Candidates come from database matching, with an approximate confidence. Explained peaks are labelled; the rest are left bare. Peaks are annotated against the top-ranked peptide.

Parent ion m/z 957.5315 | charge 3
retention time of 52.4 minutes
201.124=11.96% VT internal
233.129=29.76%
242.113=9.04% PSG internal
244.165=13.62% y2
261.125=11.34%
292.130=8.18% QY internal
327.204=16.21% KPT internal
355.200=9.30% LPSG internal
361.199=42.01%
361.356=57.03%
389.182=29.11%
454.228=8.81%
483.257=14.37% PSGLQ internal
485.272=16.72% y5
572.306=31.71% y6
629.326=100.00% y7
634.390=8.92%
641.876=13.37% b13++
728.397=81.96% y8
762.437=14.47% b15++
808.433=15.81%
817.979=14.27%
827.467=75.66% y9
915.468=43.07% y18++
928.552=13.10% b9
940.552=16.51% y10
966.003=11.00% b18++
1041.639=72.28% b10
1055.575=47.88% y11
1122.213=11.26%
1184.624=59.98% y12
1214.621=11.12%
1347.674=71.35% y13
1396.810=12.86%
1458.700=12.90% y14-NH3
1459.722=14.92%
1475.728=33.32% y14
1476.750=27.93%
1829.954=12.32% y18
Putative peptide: KKPTSSVVTLPSGLQYEDLVVGSGPSPK
Estimated probability: 99%
Next best: -
Modifications: none | Molecular formula: C128H212N32O42 | Precursor error: +10.1 ppm | Share of listed intensity explained: 73% | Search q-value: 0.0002 | Source protein: FK506-binding protein 4 (fkbp4, Q54NB6) | Residues: 248-275 | Species: Dictyostelium discoideum | Order not shown by the fragments: K1-T9, P11-G13, G24-S26, P27-K28

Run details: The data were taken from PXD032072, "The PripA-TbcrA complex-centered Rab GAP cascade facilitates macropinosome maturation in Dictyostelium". Material from Dictyostelium discoideum was analysed. The protease here was trypsin. The peptide ions were fragmented by HCD; the mass spectrometer was Q Exactive.